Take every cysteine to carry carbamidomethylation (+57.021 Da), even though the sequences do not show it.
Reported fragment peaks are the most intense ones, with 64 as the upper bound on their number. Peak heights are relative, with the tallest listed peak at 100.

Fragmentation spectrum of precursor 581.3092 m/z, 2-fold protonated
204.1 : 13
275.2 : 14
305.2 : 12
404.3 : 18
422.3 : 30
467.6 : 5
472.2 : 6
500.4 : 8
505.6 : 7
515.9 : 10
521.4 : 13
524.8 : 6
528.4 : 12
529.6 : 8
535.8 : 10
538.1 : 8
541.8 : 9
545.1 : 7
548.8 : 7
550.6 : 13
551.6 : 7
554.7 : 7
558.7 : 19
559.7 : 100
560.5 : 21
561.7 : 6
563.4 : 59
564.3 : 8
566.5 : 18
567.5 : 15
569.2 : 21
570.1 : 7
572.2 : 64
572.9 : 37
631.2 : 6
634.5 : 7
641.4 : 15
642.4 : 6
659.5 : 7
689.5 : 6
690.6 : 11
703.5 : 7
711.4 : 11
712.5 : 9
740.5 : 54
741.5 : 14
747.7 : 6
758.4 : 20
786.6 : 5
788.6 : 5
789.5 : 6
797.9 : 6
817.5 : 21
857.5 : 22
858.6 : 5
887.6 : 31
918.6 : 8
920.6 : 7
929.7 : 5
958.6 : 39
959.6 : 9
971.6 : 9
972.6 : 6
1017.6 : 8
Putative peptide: [Carbamyl]-TSLNEAVVTGK (85%)
Chemical formula: C48H84N14O19
Theoretical neutral mass: 1160.6037 Da
Bond coverage: 7 of 10
Protein: Acetyl-coenzyme A carboxylase carboxyl transferase subunit beta (accD, C0SP93)
Residues: 104-114
Protein's organism: Bacillus subtilis
Fragment matches: {"precursor-H2O^2": 572.2, "b9": 958.6, "b8": 857.5, "y8": 817.5, "b7": 758.4, "y4": 404.3, "b6-H2O": 641.4, "a2 or y2": 204.1, "y3": 305.2, "b9 iso1": 959.6, "y10": 1017.6, "y7": 703.5, "b6": 659.5, "b8 iso1": 858.6}

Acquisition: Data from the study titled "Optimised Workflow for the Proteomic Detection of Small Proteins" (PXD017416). The specimen is from Bacillus subtilis subsp. subtilis str. 168. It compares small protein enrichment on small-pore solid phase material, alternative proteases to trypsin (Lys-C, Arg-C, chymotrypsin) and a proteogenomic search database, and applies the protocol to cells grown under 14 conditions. The proteins had been digested by trypsin. Acquired with CID fragmentation. MS2 resolution: low (0.5 m/z tolerance).